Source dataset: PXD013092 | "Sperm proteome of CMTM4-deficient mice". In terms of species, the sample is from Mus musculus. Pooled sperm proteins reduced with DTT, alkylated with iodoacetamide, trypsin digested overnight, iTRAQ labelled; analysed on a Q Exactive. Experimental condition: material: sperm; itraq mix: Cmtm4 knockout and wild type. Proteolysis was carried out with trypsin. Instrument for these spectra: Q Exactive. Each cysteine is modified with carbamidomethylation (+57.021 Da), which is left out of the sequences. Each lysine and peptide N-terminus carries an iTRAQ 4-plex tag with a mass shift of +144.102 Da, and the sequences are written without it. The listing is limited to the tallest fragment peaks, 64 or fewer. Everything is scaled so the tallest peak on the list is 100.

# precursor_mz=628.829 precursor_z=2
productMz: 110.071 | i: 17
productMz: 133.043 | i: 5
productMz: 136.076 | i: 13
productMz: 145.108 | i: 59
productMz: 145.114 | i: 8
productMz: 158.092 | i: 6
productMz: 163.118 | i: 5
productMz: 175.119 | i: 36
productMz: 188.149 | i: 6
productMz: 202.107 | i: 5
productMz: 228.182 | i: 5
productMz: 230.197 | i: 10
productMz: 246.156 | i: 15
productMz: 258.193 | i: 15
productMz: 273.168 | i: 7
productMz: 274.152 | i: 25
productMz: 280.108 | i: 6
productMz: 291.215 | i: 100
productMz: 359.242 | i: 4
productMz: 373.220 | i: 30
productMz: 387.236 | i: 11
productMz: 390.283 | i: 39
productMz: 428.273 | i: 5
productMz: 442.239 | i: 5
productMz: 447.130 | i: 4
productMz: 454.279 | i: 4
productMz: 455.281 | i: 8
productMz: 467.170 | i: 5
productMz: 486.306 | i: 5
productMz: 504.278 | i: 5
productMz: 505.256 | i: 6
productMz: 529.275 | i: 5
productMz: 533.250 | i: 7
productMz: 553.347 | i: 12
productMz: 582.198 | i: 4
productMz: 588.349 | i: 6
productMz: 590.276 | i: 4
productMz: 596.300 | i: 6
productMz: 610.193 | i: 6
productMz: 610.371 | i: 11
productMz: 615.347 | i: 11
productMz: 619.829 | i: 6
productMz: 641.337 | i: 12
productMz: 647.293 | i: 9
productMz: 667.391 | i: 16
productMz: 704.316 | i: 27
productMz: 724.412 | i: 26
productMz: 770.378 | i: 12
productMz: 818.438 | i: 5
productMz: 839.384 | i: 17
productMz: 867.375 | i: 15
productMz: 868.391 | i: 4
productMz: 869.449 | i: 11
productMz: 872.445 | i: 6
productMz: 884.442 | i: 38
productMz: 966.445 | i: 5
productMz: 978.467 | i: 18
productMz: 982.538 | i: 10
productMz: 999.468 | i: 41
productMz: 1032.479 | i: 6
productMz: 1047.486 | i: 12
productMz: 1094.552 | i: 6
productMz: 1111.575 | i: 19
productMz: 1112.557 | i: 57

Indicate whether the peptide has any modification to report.
No.

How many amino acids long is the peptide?
A total of 9 residues.

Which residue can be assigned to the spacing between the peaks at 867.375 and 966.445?
The gap equals 99.070 and corresponds to valine (V), which has a residue mass of 99.068.

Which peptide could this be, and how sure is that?
1. IDCGGGYVK | very strong, 99%

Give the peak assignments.
291.215 (y1), 145.108 (intact tag), 999.468 (y8), 390.283 (y2), 884.442 (y7), 373.220 (b2), 704.316 (b6), 724.412 (y6), 839.384 (a7), 667.391 (y5), 867.375 (b7), 258.193 (b1), 136.076 (imm(Y)), 553.347 (y3), 610.371 (y4), 230.197 (a1), 647.293 (b5), 533.250 (b3), 505.256 (a3), 619.829 (precursor-H2O^2+), 966.445 (b8), 133.043 (imm(C(cam))), 590.276 (b4)

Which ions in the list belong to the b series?
b1, b2, b3, b4, b5, b6, b7 and b8.